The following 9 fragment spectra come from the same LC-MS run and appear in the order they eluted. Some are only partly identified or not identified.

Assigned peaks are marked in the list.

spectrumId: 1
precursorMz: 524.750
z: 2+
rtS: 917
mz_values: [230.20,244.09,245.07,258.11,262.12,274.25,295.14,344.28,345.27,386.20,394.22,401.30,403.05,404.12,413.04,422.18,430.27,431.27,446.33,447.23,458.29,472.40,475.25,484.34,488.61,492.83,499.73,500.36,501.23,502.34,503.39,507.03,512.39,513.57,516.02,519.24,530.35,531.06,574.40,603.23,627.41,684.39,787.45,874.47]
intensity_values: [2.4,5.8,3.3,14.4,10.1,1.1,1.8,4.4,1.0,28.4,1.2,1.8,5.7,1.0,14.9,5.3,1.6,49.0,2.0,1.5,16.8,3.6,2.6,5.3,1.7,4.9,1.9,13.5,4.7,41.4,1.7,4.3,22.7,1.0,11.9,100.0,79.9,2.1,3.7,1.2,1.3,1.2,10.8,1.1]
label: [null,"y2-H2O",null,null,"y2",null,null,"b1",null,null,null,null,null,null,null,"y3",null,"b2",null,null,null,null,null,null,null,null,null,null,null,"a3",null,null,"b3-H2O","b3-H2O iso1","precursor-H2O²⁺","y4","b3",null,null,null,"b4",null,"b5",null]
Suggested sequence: (tmt)-NSVPC(cam)QD
Confidence: near certain
Modified residues: a TMT 6/10/11-plex tag on the N-terminus and carbamidomethylation on C5
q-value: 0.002
Observed mass: 1047.485 Da
Residues the ladder does not order: Q6-D7

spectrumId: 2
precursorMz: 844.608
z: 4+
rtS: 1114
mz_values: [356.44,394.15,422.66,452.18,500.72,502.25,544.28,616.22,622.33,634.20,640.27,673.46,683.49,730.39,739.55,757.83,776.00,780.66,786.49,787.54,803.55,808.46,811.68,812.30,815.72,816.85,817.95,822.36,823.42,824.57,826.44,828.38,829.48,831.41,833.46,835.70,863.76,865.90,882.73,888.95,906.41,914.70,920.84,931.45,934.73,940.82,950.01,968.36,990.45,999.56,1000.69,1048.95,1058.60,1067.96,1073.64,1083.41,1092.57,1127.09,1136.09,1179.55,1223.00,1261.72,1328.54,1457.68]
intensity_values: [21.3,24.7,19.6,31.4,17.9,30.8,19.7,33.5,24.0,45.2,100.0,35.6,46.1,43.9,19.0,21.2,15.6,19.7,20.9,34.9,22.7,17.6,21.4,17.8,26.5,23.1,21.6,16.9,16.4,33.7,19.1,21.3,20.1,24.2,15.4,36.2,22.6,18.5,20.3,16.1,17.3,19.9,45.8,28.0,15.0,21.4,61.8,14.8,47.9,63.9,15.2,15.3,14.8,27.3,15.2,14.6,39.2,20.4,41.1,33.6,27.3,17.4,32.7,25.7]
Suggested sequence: unknown
Observed mass: 3374.403 Da

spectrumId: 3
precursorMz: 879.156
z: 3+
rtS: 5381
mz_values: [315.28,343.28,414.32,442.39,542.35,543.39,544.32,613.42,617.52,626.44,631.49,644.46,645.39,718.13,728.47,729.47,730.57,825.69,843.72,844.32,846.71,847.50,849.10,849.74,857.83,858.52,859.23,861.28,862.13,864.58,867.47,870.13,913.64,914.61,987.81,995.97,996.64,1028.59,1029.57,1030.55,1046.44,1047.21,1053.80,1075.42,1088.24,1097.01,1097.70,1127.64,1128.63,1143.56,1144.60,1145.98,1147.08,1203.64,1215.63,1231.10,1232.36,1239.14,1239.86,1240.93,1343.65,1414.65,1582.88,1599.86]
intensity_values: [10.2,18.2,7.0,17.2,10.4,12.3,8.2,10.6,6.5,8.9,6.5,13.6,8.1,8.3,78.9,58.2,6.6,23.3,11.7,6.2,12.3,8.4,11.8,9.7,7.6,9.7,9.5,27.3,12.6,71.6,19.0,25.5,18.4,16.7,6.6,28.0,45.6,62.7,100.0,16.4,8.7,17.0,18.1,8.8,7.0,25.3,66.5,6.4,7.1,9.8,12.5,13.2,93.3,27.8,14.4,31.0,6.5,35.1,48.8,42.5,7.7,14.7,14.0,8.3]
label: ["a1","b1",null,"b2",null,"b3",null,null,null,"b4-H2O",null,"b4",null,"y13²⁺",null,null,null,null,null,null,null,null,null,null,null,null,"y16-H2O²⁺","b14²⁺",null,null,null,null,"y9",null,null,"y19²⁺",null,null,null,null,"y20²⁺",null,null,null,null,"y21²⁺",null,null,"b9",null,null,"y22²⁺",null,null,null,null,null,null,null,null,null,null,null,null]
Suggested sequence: (tmt)-LVTTPTGTQATYTRPTVSPSIGR via the M+2 peak
Confidence: very likely
Modified residues: a TMT 6/10/11-plex tag on the N-terminus
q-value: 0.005
Observed mass: 2634.446 Da (M+2 peak)
Residues the ladder does not order: P5-Q9, T11-R14, P15-R23

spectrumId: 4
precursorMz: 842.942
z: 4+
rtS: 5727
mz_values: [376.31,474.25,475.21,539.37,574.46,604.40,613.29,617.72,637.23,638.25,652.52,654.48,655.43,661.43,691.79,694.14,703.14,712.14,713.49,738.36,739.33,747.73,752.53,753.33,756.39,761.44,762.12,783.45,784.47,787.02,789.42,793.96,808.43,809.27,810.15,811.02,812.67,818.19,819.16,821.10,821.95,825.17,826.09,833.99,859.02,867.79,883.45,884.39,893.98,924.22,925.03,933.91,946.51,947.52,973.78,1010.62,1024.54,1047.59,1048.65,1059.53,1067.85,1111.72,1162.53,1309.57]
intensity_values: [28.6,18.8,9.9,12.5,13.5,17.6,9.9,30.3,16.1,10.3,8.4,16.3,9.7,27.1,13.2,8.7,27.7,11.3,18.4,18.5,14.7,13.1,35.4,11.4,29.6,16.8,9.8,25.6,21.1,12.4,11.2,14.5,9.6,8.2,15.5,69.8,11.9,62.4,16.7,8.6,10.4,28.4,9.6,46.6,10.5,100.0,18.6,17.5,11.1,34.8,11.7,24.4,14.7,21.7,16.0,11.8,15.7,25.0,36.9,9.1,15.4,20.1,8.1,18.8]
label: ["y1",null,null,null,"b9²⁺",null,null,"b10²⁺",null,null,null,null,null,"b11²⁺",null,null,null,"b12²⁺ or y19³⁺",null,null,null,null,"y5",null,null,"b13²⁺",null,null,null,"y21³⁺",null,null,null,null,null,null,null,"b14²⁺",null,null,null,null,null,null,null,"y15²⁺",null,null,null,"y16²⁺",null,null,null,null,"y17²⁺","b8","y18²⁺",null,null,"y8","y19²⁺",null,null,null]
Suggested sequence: (tmt)-SNQPSPAVHSSTVIPTGAYGQVAHSMASK(tmt) via the M+1 peak
Confidence: likely
Other candidates: (tmt)-SNQPSPAVHSSTVIPTGAYGQ(deam)VAHSMASK(tmt) (long shot)
Observed mass: 3367.739 Da (M+1 peak)

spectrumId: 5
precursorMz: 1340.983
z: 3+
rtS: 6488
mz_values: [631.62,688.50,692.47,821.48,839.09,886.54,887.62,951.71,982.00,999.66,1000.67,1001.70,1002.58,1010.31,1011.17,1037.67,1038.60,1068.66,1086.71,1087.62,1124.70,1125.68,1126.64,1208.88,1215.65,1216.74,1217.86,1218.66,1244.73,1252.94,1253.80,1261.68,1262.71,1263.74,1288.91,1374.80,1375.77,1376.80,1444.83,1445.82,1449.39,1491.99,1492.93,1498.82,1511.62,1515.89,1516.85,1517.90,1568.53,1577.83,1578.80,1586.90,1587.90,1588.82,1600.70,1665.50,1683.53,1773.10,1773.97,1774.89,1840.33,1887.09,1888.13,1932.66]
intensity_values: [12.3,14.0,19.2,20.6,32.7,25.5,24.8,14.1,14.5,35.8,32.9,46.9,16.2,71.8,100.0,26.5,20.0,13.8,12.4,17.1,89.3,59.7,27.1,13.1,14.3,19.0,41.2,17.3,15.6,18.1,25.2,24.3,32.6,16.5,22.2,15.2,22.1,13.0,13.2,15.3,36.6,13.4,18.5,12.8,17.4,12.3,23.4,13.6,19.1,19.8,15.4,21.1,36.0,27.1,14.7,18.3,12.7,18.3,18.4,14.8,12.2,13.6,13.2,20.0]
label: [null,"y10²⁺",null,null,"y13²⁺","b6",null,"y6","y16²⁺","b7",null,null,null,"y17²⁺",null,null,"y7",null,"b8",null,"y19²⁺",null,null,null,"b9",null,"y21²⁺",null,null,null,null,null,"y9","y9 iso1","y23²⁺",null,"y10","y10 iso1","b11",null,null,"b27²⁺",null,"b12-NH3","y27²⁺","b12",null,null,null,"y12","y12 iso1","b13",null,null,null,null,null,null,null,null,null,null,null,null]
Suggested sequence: (tmt)-LNAQTEISEQTAAGELDGGNDVSDLHSSEETN(deam)TK(tmt) via the M+1 peak
Confidence: likely
Other candidates: (tmt)-LNAQTEISEQTAAGELDGGN(deam)DVSDLHSSEETNTK(tmt) via the M+1 peak (long shot)
Observed mass: 4019.927 Da (M+1 peak)

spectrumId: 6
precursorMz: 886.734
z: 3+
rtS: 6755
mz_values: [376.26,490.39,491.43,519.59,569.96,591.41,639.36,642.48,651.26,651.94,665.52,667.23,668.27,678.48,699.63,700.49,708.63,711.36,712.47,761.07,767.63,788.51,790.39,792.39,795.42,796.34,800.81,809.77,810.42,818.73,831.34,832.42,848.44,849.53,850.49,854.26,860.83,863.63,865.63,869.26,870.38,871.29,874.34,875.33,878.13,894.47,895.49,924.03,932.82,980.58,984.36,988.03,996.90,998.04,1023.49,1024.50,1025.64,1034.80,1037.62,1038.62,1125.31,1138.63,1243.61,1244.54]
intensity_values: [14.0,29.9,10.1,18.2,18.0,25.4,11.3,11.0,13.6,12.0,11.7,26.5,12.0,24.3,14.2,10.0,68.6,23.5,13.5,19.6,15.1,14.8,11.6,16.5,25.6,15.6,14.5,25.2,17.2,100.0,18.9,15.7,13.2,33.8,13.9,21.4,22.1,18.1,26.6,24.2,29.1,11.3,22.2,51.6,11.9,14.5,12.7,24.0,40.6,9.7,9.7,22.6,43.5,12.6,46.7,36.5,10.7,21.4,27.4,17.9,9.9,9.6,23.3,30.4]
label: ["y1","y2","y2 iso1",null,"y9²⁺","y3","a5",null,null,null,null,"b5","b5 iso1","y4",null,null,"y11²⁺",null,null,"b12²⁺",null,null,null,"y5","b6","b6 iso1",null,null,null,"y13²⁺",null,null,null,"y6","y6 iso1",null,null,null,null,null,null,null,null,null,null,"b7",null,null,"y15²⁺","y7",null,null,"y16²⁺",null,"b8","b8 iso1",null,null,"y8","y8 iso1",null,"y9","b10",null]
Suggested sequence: FMC(cam)EVQVEGYNYTGMGNSTNK(tmt)
Confidence: near certain
Modified residues: carbamidomethylation on C3 and a TMT 6/10/11-plex tag on K21
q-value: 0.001
Observed mass: 2657.180 Da
Residues the ladder does not order: F1-V5, G9-Y10, N11-Y12

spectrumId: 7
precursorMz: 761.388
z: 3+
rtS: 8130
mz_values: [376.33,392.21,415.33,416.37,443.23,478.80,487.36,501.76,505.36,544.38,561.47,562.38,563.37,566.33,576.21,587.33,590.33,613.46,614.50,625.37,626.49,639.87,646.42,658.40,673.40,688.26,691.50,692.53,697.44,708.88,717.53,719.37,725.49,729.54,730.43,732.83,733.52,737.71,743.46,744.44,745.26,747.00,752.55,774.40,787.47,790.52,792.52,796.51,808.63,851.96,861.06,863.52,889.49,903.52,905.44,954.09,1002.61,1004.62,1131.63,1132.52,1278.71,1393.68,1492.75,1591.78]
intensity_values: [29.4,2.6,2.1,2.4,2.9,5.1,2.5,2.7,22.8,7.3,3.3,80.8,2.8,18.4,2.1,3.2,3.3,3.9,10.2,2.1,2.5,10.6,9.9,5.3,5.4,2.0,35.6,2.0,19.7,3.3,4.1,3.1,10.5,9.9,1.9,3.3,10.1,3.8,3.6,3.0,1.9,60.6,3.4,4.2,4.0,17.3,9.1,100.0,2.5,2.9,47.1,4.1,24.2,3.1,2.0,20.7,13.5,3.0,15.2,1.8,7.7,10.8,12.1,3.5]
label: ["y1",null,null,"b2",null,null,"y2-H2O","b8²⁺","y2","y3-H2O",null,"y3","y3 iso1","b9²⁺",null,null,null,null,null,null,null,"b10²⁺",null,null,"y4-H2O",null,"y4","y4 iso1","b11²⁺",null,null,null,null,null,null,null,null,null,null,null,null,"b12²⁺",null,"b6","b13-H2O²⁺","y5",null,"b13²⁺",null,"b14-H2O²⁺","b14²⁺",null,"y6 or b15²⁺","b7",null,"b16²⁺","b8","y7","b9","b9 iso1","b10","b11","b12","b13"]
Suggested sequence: (tmt)-SVGDGET(fo)VEFDVVEGEK(tmt)
Confidence: very likely
Modified residues: a TMT 6/10/11-plex tag on the N-terminus, formylation on T7 and a TMT 6/10/11-plex tag on K17
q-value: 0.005
Observed mass: 2281.142 Da
Residues the ladder does not order: S1-V2, G3-E6

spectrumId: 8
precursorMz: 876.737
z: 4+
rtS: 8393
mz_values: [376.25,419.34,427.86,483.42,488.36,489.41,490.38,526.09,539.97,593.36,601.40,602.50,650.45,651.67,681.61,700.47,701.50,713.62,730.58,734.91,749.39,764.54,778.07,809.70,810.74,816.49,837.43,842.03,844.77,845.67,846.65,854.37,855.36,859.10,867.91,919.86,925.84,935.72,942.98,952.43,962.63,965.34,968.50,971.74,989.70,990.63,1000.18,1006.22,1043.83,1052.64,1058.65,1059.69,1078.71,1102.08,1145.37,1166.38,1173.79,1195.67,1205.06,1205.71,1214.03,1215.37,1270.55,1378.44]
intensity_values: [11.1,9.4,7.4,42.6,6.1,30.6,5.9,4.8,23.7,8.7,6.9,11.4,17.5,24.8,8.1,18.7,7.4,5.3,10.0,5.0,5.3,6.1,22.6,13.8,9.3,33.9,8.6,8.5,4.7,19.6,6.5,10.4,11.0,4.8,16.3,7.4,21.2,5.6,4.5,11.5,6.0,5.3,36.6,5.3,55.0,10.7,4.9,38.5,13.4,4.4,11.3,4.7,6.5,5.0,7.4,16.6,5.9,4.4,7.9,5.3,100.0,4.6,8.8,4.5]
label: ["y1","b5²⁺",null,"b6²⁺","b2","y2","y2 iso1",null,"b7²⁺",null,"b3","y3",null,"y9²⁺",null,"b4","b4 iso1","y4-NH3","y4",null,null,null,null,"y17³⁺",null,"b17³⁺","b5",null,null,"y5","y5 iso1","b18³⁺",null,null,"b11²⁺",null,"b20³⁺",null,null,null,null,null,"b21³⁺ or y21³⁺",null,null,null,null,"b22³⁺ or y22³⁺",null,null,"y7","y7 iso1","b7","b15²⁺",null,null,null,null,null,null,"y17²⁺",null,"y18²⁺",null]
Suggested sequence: (tmt)-EEIVHQLPSN(deam)K(tmt)PEELENNVDQILK(tmt)
Confidence: toss-up
Other candidates: (tmt)-EEIVHQLPSNK(tmt)PEELEN(deam)NVDQILK(tmt) (long shot); (tmt)-EEIVHQLPSNK(tmt)PEELENN(deam)VDQILK(tmt) (long shot)
Observed mass: 3502.919 Da

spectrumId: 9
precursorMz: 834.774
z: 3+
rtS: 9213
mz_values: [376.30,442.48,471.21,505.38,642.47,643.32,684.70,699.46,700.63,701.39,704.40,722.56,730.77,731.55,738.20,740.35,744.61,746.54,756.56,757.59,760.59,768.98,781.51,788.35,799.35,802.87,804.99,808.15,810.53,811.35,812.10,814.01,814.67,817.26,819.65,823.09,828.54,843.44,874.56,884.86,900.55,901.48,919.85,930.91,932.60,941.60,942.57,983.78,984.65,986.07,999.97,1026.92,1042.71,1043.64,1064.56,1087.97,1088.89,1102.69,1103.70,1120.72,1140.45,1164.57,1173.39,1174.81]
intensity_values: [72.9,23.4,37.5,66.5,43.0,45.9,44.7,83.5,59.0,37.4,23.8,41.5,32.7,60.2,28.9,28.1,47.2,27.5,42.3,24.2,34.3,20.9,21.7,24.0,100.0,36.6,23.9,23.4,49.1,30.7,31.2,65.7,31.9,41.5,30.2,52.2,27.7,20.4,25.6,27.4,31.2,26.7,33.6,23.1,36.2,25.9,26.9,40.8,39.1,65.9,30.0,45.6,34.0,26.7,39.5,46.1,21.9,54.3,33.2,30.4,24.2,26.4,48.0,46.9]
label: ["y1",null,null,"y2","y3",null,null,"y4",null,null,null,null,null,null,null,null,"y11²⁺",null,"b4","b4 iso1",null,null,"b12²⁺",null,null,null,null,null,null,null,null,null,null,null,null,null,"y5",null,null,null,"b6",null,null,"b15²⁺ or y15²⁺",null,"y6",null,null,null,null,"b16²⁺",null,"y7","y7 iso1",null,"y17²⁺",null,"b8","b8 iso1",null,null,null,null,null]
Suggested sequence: (tmt)-VWQLGSS(fo)SPNFTLEGHEK(tmt)
Confidence: toss-up
Other candidates: (tmt)-VWQLGS(fo)SSPNFTLEGHEK(tmt) (long shot); (tmt)-VWQLGSSS(fo)PNFTLEGHEK(tmt) (long shot)
Observed mass: 2501.300 Da

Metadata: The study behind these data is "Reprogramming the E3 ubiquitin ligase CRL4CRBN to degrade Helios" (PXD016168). The sample was obtained from Homo sapiens. Proteins were proteolysed with trypsin. These are CID spectra acquired on Orbitrap Fusion Lumos. Fragment tolerance: 0.5 m/z.